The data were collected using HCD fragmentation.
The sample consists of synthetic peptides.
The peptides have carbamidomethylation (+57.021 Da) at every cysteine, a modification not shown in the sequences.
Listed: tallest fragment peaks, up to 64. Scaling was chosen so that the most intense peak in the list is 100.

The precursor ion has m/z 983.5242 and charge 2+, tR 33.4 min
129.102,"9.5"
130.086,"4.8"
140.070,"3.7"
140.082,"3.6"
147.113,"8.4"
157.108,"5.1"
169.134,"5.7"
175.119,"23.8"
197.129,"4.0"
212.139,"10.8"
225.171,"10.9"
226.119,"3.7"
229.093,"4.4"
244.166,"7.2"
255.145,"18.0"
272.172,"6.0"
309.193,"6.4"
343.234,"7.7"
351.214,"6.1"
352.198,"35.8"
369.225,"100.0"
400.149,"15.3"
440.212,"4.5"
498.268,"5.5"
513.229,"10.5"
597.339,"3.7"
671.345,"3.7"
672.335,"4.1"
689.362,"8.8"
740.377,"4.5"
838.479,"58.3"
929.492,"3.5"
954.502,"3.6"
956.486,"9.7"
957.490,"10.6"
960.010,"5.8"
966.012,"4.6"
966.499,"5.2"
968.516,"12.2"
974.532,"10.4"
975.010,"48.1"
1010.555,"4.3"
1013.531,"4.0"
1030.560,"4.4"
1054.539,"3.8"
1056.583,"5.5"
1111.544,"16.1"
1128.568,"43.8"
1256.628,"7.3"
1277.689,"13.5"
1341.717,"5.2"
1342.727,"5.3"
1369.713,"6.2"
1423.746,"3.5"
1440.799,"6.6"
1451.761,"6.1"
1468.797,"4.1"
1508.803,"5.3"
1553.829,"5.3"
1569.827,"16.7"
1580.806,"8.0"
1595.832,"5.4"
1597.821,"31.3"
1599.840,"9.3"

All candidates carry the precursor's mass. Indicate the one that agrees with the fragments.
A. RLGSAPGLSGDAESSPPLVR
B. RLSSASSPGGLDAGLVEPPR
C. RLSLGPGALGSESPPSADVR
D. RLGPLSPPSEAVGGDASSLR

Choose B, RLSSASSPGGLDAGLVEPPR.

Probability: 99%
Assigned peaks: 175.119 y1, 272.172 y2, 369.225 y3, 498.268 y4, 597.339 y5, 838.479 y8, 1277.689 y13, 1451.761 y15, 689.362 b7, 1013.531 b11, 1128.568 b12, 1256.628 b14, 1369.713 b15, 1468.797 b16, 1597.821 b17, 157.108 y1-18, 255.145 y2-17, 351.214 y3-18, 352.198 y3-17, 671.345 b7-18, 672.335 b7-17, 1111.544 b12-17, 1580.806 b17-17, 1341.717 a15, 1569.827 a17, 975.010 p-17^2+, 440.212 int(PGGLD), 1342.727 a15 M+1